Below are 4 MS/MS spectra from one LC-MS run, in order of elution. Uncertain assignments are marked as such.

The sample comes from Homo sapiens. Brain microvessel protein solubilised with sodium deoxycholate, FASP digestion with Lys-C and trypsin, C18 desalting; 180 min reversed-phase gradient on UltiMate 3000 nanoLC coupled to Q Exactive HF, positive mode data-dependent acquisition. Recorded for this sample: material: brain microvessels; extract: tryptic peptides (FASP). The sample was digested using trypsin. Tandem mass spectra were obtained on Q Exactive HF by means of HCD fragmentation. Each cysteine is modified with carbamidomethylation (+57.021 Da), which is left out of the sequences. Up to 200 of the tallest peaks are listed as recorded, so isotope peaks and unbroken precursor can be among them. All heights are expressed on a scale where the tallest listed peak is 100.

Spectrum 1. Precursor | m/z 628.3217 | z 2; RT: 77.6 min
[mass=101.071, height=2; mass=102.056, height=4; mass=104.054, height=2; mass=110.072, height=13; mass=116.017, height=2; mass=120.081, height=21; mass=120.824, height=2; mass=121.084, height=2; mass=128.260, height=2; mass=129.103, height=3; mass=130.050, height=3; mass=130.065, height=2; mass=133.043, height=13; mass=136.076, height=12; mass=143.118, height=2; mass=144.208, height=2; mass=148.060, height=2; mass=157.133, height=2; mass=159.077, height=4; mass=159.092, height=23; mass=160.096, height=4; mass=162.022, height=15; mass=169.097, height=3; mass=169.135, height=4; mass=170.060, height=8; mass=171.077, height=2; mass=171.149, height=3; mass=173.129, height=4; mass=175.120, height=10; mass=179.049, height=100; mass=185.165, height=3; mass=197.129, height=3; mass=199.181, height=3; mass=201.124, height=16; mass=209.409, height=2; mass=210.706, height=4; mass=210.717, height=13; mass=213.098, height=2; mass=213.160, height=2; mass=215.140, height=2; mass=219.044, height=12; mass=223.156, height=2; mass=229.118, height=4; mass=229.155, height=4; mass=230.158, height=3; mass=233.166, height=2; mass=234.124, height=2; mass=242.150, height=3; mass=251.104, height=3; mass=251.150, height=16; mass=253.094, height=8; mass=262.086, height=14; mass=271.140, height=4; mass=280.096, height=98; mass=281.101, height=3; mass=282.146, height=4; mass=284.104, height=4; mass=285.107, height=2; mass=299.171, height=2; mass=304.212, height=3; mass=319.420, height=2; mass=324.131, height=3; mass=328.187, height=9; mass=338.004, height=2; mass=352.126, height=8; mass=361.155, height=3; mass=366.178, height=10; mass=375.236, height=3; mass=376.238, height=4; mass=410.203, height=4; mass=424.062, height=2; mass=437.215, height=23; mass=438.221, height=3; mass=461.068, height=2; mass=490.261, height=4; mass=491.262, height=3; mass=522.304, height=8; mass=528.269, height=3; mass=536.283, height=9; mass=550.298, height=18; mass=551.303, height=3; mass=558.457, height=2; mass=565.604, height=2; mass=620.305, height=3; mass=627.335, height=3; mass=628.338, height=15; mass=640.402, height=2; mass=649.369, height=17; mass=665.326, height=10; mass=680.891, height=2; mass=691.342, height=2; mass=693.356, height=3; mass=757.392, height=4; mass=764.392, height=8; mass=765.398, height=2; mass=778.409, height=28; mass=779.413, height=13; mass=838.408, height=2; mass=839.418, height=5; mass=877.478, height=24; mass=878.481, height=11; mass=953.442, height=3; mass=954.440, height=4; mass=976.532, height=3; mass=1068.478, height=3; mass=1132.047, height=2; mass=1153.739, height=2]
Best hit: LHDAIVEVVTC
Posterior probability: 0.99
Fragment ions: y1 (179.049), y2 (280.096), b2 (251.150), b3 (366.178), b4 (437.215), b5 (550.298), b6 (649.369), b7 (778.409), b8 (877.478), y2-H2O (262.086), y3-H2O (361.155), a2 (223.156), a5 (522.304), int VT-CO (173.129), int IV-CO (185.165), int VT (201.124), int IV (213.160), int VE (229.118), int HD (253.094), int HDA (324.131), int VEV (328.187), immonium E (102.056), immonium H (110.072), immonium C(cam) (133.043), y2 isotope (281.101), b4 isotope (438.221), b5 isotope (551.303), b7 isotope (779.413), b8 isotope (878.481)

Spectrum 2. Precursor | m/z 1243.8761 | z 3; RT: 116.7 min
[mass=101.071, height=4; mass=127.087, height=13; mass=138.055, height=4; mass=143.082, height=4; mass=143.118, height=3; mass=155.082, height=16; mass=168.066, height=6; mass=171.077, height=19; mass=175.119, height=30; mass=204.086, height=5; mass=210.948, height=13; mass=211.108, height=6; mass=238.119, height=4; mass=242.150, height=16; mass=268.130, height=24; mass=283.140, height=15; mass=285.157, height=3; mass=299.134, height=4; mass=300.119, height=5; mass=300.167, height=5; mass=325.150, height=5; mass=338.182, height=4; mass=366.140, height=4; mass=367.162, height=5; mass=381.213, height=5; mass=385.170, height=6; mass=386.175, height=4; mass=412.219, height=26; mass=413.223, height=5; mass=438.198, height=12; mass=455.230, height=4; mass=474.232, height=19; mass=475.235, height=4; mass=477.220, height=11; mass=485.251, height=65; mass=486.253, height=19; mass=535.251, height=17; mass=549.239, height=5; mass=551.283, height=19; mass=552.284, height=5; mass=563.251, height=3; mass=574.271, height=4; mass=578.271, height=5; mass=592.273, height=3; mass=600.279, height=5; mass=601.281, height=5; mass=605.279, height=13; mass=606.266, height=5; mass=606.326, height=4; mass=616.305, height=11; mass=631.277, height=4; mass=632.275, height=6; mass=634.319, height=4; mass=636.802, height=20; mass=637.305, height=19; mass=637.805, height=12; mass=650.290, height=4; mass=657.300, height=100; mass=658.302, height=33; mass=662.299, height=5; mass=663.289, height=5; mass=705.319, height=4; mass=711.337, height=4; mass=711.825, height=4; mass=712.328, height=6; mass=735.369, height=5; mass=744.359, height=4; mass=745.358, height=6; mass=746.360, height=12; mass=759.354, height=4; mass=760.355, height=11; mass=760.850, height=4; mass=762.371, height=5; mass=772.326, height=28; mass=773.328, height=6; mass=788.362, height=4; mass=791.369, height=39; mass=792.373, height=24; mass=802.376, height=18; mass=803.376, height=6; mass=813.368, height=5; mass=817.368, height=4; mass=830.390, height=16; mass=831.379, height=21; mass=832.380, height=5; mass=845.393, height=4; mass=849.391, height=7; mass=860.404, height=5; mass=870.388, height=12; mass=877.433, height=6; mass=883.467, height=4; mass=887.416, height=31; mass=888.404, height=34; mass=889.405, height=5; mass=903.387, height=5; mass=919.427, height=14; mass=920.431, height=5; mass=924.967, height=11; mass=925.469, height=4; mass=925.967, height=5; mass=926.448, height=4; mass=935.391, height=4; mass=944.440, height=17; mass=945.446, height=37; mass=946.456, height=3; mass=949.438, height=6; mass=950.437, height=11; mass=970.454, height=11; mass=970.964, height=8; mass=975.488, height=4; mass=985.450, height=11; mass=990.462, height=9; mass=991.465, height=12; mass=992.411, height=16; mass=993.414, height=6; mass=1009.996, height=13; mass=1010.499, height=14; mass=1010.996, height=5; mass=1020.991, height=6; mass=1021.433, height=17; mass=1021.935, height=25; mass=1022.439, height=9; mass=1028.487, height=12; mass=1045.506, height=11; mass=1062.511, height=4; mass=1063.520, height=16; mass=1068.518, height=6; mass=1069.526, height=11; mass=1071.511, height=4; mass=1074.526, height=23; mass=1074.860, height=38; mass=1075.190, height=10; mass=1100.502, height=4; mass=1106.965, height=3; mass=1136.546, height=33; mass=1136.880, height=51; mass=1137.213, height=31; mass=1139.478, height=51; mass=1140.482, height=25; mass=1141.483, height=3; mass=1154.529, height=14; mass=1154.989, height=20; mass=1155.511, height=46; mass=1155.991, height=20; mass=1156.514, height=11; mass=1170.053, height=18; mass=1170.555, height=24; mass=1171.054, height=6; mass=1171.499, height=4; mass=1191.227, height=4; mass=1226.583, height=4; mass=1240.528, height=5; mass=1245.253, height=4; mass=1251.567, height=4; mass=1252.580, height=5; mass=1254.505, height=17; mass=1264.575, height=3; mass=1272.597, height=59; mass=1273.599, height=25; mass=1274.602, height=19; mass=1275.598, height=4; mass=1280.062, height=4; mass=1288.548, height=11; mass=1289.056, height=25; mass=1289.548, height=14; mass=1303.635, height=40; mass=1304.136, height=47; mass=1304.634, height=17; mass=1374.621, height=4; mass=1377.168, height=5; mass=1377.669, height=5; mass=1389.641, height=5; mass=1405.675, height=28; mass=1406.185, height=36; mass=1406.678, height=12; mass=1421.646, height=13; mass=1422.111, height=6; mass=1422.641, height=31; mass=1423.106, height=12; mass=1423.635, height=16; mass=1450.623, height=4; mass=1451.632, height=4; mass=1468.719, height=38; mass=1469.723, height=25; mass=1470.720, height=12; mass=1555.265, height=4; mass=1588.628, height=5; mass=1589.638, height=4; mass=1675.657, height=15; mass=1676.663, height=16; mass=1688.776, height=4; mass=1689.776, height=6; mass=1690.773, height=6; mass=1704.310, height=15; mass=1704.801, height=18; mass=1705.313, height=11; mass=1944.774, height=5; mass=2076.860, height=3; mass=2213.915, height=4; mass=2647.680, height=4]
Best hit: GPQGHQGPAGPP[Oxidation]GPP[Oxidation]GP[Oxidation]PGPP[Oxidation]GVSGGGYDFGYDGDFYR
Posterior probability: 0.35
Alternative assignments: GPQGHQGPAGP[Oxidation]PGPP[Oxidation]GPP[Oxidation]GPP[Oxidation]GVSGGGYDFGYDGDFYR 0.35
Fragment ions under the best match: y1 (175.119), y2 (338.182), y3 (485.251), y4 (600.279), y5 (657.300), y6 (772.326), y7 (935.391), y8 (992.411), y9 (1139.478), y10 (1254.505), y14 (1588.628), y15 (1675.657), y19++ (1021.433), y22++ (1154.989), y25++ (1288.548), y28++ (1422.111), y29++ (1450.623), b2 (155.082), b3 (283.140), b5 (477.220), b6 (605.279), b7 (662.299), b8 (759.354), b9 (830.390), b10 (887.416), b13 (1154.529), b16 (1421.646), b16++ (711.337), b19 (1688.776), b24++ (1071.511), b9-NH3 (813.368), b10-NH3 (870.388), a2 (127.087), int GPP[Oxidation] (268.130), int GPP[Oxidation]G (325.150), int P[Oxidation]GPP[Oxidation]G (438.198), int PP[Oxidation]GPP[Oxidation]G (535.251), immonium Q (101.071), y3 isotope (486.253), y5 isotope (658.302), y6 isotope (773.328), y8 isotope (993.414), y19++ isotope (1021.935), y19++ 2nd isotope (1022.439), y9 isotope (1140.482), y9 2nd isotope (1141.483), y25++ isotope (1289.056), y25++ 2nd isotope (1289.548), y14 isotope (1589.638), y15 isotope (1676.663), b19 isotope (1689.776), b19 2nd isotope (1690.773)

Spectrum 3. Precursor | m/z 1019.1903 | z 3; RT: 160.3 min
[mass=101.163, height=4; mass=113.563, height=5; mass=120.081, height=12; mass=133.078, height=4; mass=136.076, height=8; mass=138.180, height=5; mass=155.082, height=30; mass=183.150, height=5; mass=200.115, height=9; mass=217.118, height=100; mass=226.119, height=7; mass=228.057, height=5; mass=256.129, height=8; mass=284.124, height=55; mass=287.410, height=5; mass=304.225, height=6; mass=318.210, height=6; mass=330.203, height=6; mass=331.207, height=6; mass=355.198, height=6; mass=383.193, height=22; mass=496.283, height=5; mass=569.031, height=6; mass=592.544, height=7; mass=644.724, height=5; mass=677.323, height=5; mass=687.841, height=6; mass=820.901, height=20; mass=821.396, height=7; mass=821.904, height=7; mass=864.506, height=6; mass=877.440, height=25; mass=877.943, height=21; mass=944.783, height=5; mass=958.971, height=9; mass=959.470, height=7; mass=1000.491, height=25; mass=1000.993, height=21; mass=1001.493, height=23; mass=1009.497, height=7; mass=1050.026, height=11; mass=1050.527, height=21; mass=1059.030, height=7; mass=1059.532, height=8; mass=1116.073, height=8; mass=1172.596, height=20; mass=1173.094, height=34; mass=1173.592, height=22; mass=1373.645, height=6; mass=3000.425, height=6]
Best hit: LGTIRPSSSVMNMHEIYTVLNPGEVLPT
Posterior probability: 0.90
Fragment ions: y2 (217.118), y3 (330.203), b13++ (687.841), b15++ (820.901), b16++ (877.440), b17++ (958.971), b18++ (1009.497), b19++ (1059.030), b21++ (1172.596), b18-H2O++ (1000.491), b19-H2O++ (1050.026), b19-NH3++ (1050.527), int PG (155.082), int PGE (284.124), int PGEV (383.193), immonium Y (136.076), b15++ isotope (821.396), b15++ 2nd isotope (821.904), b16++ isotope (877.943), b17++ isotope (959.470), b18-H2O++ isotope (1000.993), b18-H2O++ 2nd isotope (1001.493), b19++ isotope (1059.532), b21++ isotope (1173.094), b21++ 2nd isotope (1173.592)

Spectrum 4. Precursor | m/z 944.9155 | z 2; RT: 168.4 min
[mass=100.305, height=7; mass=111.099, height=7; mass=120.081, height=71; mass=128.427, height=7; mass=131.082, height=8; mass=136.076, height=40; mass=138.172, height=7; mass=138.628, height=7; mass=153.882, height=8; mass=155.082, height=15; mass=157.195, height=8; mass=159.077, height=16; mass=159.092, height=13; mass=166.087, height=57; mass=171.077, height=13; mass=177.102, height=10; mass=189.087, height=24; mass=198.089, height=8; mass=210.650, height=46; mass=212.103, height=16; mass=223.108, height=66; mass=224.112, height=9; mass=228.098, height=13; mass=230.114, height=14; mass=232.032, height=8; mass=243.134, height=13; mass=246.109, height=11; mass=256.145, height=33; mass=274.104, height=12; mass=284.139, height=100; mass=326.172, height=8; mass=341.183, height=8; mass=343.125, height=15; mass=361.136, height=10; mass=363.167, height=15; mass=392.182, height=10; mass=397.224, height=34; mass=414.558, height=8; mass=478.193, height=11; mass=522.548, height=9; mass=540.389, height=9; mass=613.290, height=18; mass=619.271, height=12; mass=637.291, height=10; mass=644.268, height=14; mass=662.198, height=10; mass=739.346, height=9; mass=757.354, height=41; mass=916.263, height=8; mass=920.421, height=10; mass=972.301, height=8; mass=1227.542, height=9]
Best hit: STGDPWLTDGSYLDGTGF
Posterior probability: 0.90
Fragment ions: y1 (166.087), y2 (223.108), b2 (189.087), b3 (246.109), b4 (361.136), b6 (644.268), b7 (757.354), y4-H2O (363.167), y5-H2O (478.193), b2-H2O (171.077), b3-H2O (228.098), b4-H2O (343.125), b7-H2O (739.346), int TG-CO (131.082), int TG (159.077), int PW-CO (256.145), int TGD (274.104), int PW (284.139), int YLD (392.182), int PWL (397.224), immonium F (120.081), immonium Y (136.076), immonium W (159.092), y2 isotope (224.112)